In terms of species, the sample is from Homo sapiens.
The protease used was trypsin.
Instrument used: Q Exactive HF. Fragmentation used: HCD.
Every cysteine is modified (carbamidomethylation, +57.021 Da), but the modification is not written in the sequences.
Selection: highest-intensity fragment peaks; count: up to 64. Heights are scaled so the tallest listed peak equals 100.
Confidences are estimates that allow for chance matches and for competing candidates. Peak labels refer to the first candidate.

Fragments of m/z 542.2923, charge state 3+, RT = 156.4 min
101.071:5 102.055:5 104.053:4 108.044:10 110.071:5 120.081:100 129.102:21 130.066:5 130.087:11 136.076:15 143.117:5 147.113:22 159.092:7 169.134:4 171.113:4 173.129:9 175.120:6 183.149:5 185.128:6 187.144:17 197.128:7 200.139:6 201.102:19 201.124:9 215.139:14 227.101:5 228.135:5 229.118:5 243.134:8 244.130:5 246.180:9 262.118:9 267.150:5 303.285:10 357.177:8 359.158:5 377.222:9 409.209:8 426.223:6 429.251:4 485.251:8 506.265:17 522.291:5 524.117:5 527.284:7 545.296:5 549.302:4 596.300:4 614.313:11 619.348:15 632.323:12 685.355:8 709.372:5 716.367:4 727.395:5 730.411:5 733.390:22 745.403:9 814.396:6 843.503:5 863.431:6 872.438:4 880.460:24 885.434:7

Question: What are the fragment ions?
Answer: 147.11 (y1 +K), 246.18 (y2 +V), 377.22 (y3 +M), 506.27 (y4 +E), 619.35 (y5 +I), 733.39 (y6 +N), 880.46 (y7 +F), 244.13 (b2 +DK), 545.30 (b5 +TLS), 632.32 (b6 +S), 745.40 (b7 +I), 129.10 (y1-H2O), 130.09 (y1-NH3), 716.37 (y6-NH3), 863.43 (y7-NH3), 227.10 (b2-NH3), 527.28 (b5-H2O), 614.31 (b6-H2O), 727.40 (b7-H2O), 173.13 (LS-CO internal), 187.14 (TL-CO internal), 197.13 (TL-H2O internal), 200.14 (NI-CO internal), 201.12 (LS internal), 215.14 (TL internal), 228.14 (NI internal), 243.13 (IE internal), 262.12 (FN internal), 357.18 (NIE internal), 102.06 (immonium E), 104.05 (immonium M), 120.08 (immonium F)

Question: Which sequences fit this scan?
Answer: DKTLSSIFNIEMVK 0.99
Further peaks fit a co-eluting peptide: MGAPESGLAEYLFDK/3 at m/z 543.26, with 409.21 (y3), 522.29 (y4), 685.36 (y5), 814.40 (y6), 885.43 (y7)